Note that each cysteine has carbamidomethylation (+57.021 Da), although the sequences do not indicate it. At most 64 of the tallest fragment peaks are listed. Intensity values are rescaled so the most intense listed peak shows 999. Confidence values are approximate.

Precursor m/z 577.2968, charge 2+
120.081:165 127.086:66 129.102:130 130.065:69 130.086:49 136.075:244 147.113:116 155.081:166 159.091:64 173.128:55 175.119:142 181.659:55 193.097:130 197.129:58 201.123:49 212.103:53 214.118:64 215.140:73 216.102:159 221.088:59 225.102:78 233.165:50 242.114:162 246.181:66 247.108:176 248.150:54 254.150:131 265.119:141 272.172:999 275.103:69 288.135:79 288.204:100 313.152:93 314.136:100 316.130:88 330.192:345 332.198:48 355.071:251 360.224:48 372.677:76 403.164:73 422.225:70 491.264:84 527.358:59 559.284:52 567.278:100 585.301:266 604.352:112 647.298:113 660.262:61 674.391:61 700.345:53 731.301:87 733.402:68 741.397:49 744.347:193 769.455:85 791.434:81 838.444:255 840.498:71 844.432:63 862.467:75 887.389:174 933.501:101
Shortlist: {"GYAATSISDIR": "high"}
Formula: C49H80N14O18 | Cleavages seen: 5 of 10 | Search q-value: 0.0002 | Organism: Mycobacterium tuberculosis | Measured neutral mass: 1152.579 Da
Ion assignments: y(1) +R = 175.119, y(2) +I = 288.204, y(7) = 791.434, y(8) +A = 862.467, y(9) +A = 933.501, b(2) +GY = 221.088, a(2) = 193.097, immonium Y = 136.075

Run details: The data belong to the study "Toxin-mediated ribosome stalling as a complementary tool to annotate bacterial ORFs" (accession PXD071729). The analysed material came from Mycobacterium tuberculosis H37Rv. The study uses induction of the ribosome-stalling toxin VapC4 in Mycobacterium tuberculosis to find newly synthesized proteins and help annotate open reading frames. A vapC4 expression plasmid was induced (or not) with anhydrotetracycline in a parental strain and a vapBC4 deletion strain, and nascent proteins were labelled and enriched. Peptides were generated by digestion with trypsin. For these measurements the instrument was Orbitrap Eclipse.